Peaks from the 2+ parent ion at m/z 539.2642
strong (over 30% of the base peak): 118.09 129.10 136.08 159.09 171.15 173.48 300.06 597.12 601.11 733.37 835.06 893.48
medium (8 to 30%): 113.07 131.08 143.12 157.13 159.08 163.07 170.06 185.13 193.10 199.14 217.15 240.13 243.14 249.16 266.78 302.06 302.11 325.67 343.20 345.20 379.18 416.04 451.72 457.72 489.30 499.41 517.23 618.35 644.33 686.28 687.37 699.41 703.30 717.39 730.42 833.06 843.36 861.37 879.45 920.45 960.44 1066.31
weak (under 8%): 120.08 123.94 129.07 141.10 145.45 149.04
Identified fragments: {"118.09": "y1", "217.15": "y2", "489.30": "y5", "618.35": "y6", "733.37": "y7", "159.08": "b2", "861.37": "b8", "960.44": "b9", "199.14": "y2-H2O", "343.20": "y4-H2O", "451.72": "y8-NH3(2+)", "843.36": "b8-H2O", "131.08": "a2", "159.09": "Imm-W"}
Putative peptide: GTWDEKGSVV
Estimated probability: 99%
Modified residues: none | Monoisotopic mass: 1076.5138 Da | Share of listed intensity explained: 33% | Bond coverage: 6 of 9 | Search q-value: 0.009 | Source protein: YTH domain-containing family protein 3 (YTHDF3, Q7Z739) | Taxon: Homo sapiens | Order not fixed by the main ion series: G1-T2, K6-S8

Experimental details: Sample origin: Homo sapiens. Sample details: run type: fraction series; strain: SK-N-MC expressing HLA-A*02:01; material: cells; health: Ewing sarcoma; treatment: untreated; extract: HLA class I peptides (bb7.2 immunoprecipitation); fraction: 4. Measurement was carried out with no protease digestion. Recorded on Orbitrap Fusion.